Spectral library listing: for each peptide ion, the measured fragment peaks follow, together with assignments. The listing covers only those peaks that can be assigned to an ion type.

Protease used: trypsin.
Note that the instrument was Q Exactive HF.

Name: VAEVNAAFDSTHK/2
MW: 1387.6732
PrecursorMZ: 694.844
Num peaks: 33
120.08 74 immonium F
129.10 129 y_1-18
143.12 502 a_2
147.11 47 y_1
171.11 999 b_2
173.09 84 internal AE-28
186.09 87 internal NA
201.09 260 internal AE
201.12 168 internal EV-28
211.11 58 internal EV-18
214.12 102 internal VN
229.12 68 internal EV
239.11 55 internal TH
257.12 88 internal NAA
266.16 176 y_2-18
272.16 75 a_3
284.17 349 y_2
300.16 695 b_3
326.15 53 internal STH
385.22 98 y_3
414.20 59 internal AEVN
454.24 47 y_4-18
472.25 247 y_4
496.24 45 b_5-17
587.28 189 y_5
734.34 252 y_6
805.38 360 y_7
876.42 235 y_8
972.45 59 y_9-18
973.44 85 y_9-17
990.46 405 y_9
1089.53 127 y_10
1218.56 61 y_11
Match confidence: 0.99